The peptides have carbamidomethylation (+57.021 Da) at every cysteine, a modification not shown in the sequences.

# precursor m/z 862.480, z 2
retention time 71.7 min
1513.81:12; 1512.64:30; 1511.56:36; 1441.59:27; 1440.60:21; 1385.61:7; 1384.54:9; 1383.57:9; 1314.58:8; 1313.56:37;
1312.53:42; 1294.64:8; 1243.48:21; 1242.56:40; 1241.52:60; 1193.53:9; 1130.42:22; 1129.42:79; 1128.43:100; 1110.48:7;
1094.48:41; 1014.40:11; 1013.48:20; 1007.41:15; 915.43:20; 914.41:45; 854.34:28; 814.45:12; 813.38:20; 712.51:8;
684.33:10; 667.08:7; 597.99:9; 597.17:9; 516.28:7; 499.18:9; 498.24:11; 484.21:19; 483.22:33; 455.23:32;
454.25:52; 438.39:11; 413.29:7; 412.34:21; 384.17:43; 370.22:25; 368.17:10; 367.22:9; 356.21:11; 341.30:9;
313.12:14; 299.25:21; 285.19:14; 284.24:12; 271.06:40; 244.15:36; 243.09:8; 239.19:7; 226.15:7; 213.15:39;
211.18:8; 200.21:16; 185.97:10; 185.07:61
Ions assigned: [(1128.43, "y10"), (1129.42, "y10 isotope"), (185.07, "a2"), (1241.52, "y11"), (454.25, "y4"), (914.41, "y8"), (384.17, "a5"), (1312.53, "y12"), (1242.56, "y11 isotope"), (213.15, "b2"), (1313.56, "y12 isotope"), (1511.56, "y15"), (244.15, "y2"), (483.22, "b6"), (1512.64, "y15 isotope"), (412.34, "b5"), (1440.60, "y14"), (813.38, "y7"), (1013.48, "y9"), (915.43, "y8 isotope"), (313.12, "a4"), (284.24, "b3"), (814.45, "y7 isotope"), (1014.40, "y9 isotope"), (498.24, "y9-H2O++"), (684.33, "y6"), (341.30, "b4"), (1383.57, "y13"), (1294.64, "y12-H2O"), (226.15, "y2-H2O"), (413.29, "b5 isotope"), (1110.48, "y10-H2O")]
Possible sequences:
  VIAGAAIDVTETEPLPK - 99%
Calculated mass: 1722.9404 Da | Bonds covered: 12 of 16 | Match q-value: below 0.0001

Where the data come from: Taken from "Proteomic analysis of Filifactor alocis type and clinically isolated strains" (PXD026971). Taxonomy: Filifactor alocis. Protein cleavage by trypsin. Note that the data were acquired on Orbitrap Fusion with HCD fragmentation. MS2 resolution: low (0.5 m/z tolerance).